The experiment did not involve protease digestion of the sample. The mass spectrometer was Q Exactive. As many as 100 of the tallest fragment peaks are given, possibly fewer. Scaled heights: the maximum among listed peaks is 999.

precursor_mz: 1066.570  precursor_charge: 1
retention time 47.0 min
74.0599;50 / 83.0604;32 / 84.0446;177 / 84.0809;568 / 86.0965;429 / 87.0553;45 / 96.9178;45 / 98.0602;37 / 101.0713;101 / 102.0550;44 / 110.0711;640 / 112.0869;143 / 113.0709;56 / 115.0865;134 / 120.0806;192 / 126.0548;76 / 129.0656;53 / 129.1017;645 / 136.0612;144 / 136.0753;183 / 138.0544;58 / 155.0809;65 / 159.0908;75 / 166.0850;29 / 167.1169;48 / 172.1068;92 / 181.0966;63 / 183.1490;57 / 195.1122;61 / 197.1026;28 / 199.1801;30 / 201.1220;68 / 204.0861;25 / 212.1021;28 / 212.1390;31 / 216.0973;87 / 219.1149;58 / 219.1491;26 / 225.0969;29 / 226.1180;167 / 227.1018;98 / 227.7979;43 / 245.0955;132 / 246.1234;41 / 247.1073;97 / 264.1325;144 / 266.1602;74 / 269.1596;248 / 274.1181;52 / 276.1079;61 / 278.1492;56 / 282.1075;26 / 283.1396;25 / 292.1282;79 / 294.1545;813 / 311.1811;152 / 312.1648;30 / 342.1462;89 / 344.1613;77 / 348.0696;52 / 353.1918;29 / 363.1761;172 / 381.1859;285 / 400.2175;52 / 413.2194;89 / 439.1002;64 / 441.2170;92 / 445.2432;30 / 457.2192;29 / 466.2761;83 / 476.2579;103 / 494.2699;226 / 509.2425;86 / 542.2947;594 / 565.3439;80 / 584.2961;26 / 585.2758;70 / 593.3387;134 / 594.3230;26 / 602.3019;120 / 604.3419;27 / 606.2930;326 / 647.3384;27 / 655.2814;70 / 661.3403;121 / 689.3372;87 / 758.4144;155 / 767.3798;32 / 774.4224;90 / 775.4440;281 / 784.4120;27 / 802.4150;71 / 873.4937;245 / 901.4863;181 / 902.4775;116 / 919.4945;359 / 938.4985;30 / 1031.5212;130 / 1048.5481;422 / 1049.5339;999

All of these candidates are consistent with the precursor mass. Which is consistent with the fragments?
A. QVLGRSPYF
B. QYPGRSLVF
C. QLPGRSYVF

The answer is B, QYPGRSLVF. Ion types: b and y; matched: 3 for A, 8 for B and 4 for C.

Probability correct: 99%
Identified fragments: immonium Q-NH3 at 84.0446, immonium L/I at 86.0965, a1 at 101.0713, immonium R-NH3 at 112.0869, immonium F at 120.0806, immonium Y at 136.0753, y1 at 166.0850, a2 at 264.1325, b2 at 292.1282, int. PGR at 311.1811, b5-H2O at 584.2961, b5-NH3 at 585.2758, b5 at 602.3019, y5-NH3 at 604.3419, a6 at 661.3403, b6 at 689.3372, y7-NH3 at 758.4144, a7 at 774.4224, y7 at 775.4440, b7-H2O at 784.4120, b7 at 802.4150, a8 at 873.4937, b8 at 901.4863, y8 at 938.4985, parent-H2O at 1048.5481, parent-NH3 at 1049.5339